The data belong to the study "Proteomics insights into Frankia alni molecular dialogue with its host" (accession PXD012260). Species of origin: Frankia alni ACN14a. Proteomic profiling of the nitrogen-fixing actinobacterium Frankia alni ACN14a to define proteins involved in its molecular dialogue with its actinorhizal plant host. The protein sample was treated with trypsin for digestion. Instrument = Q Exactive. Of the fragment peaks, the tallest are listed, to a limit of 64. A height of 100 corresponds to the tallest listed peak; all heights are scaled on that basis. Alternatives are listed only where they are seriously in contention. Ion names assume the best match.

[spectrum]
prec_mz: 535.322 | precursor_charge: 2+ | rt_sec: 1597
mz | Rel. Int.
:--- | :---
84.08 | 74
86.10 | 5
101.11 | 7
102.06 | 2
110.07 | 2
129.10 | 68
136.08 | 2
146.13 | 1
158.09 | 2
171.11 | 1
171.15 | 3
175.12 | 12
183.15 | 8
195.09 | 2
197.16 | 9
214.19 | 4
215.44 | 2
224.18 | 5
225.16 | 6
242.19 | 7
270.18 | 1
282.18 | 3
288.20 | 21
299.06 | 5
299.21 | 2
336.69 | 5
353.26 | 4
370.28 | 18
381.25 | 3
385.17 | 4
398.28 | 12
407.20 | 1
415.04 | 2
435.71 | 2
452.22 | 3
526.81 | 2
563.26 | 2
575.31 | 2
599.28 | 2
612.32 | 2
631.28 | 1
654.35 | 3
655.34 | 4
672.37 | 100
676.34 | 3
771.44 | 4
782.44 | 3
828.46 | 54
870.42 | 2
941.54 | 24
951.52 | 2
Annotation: y(6) 672.37, immonium K-17 84.08, y(8) 828.46, y(9) 941.54, y(2) 288.20, a(4) 370.28, b(4) 398.28, y(1) 175.12, a(1) 101.11, b(2) 242.19, b(2)-17 225.16, immonium L/I 86.10, b(2)-18 224.18, y(6)^2+ 336.69, y(6)-17 655.34, y(7) 771.44, internal PSAE 385.17, a(2) 214.19, b(4)-17 381.25, b(8) 782.44, y(6)-18 654.35, b(3)-17 282.18, y(5) 575.31, b(3) 299.21, parent-17^2+ 526.81, y(1)-17 158.09, immonium E 102.06, internal LGV 270.18, internal LG 171.11
Best match: KLGVPSAEIR 99%
PTMs: none | Intensity explained: 75% | Taxon: Frankia alni | Neutral mass: 1068.629 Da | Order taken from the database: S6-E8